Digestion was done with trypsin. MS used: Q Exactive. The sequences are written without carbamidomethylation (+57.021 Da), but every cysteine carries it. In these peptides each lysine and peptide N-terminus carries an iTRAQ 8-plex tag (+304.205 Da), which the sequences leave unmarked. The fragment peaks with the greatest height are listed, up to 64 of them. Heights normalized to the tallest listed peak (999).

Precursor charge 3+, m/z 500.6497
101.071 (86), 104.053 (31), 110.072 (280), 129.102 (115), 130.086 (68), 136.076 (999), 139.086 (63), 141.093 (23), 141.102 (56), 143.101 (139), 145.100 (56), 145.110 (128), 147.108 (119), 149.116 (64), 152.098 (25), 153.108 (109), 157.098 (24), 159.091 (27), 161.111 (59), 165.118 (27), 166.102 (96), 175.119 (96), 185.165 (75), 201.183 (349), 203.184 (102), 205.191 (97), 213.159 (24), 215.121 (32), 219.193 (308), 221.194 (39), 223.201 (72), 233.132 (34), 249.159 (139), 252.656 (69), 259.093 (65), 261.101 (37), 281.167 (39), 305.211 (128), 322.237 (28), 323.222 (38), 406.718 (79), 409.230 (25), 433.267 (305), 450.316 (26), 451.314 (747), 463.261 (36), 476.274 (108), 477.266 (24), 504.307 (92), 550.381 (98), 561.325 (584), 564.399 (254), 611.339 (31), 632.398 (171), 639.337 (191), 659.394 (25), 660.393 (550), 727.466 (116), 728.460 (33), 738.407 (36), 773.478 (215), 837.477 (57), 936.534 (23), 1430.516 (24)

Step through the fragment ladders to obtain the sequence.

Precursor m/z = 500.6497, charge = 3+, neutral mass = 1498.927 Da.

y ladder from the C-terminus, baseline water + proton = 19.018:
y1 451.314: +432.296 = K(+304.21)
y2 564.399: +113.085 = L/I
y3 727.466: +163.067 = Y
Subtract the last y ion from the whole peptide (MH+): 772.47 = an open gap

b ladder (N-terminus first), start = proton (1.007):
b1 433.267: +432.260 = Q with the terminal +304.21
b2 504.307: +71.040 = A
b3 561.325: +57.018 = G
b4 660.393: +99.068 = V
b5 773.478: +113.085 = L/I
b6 936.534: +163.056 = Y
Taking water and the last b ion from MH+ leaves 545.39 = perhaps K(+304.21) + L/I (order unknown)

The peptide comes out as QAGVIYLK, calculated mass 1498.933 Da. The steps do not tell L from I, so the letters chosen there are not shown by the ladders.

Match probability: 0.99
Matched peaks:
  101.071 immonium Q
  129.102 int(GV-CO)
  136.076 immonium Y
  157.098 int(GV)
  185.165 int(VI-CO)
  213.159 int(VI)
  305.211 whole tag
  433.267 b1
  451.314 y1
  504.307 b2
  561.325 b3
  564.399 y2
  632.398 a4
  660.393 b4
  727.466 y3
  773.478 b5
  936.534 b6